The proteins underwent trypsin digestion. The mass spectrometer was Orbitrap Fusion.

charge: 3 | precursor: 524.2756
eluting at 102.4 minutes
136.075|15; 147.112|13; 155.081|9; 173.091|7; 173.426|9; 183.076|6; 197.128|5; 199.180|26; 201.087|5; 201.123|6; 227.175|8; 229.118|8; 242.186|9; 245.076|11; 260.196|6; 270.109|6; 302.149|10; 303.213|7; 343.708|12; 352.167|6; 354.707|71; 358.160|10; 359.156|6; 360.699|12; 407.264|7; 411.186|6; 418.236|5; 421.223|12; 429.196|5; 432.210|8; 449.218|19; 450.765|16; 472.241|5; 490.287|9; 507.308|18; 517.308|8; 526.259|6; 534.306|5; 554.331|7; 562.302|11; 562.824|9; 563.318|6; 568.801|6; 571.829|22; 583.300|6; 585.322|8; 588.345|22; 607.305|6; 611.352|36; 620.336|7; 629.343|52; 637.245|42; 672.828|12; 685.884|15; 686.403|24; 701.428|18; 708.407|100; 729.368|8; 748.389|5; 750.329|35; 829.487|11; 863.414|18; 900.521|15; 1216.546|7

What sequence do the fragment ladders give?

At charge 3+, a precursor m/z of 524.2756 gives a neutral mass of 1569.805 Da.

y series, read from the C-terminus, beginning at water plus a proton (19.018):
y1 147.112: +128.094 = K
y2 260.196: +113.084 = L/I
y3 407.264: +147.068 = F
y4 554.331: +147.067 = F
y5 611.352: +57.021 = G
y6 708.407: +97.055 = P
y 1216.546: +508.139 = residues not identified by this step
Step from the last y ion to MH+: 354.27 = residues not identified by this step

b series from the N-terminal end, starting value H+ (1.007):
b2 227.175: +226.168 = tentatively L/I + L/I
b 585.322: +358.147 = residues not identified by this step
b 748.389: +163.067 = Y
b 863.414: +115.025 = D

b 227.175 plus y 1216.546 differs from the neutral mass plus two protons by 128.10 = K
b 585.322 plus y 1216.546 differs from the neutral mass plus two protons by 230.05 = tentatively D + D

What the steps support is [gap 226.168]K[gap 230.05]YDPGFFLK; they leave the rest open. Leu and Ile weigh the same, so both are written L.

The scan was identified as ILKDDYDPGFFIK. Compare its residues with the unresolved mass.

IL accounts for the 226.168 gap (calc. 226.168).
DD accounts for the 230.05 gap (calc. 230.054).
Calculated mass 1569.808 Da; observed 1569.805 Da.

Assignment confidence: 99%
Assignments: [(147.112, "y(1)"), (260.196, "y(2)"), (407.264, "y(3)"), (554.331, "y(4)"), (611.352, "y(5)"), (708.407, "y(6)"), (354.707, "y(6)^2"), (1216.546, "y(10)"), (672.828, "y(11)^2"), (729.368, "y(12)^2"), (227.175, "b(2)"), (585.322, "b(5)"), (748.389, "b(6)"), (863.414, "b(7)"), (432.210, "b(7)^2"), (242.186, "y(2)-H2O"), (199.180, "a(2)"), (270.109, "int. DPG"), (302.149, "int. PGF"), (352.167, "int. GFF"), (359.156, "int. KDD"), (449.218, "int. PGFF"), (472.241, "int. LKDD"), (562.302, "int. PGFFI"), (136.075, "imm(Y)")]
Apparently also in the isolation window: EALDEIAQLAVDRK/3 at m/z 524.29, with b(2) 201.087, y(2) 303.213, b(4) 429.196, y(4) 517.308, y(5) 588.345, y(6) 701.428, y(7) 829.487, y(8) 900.521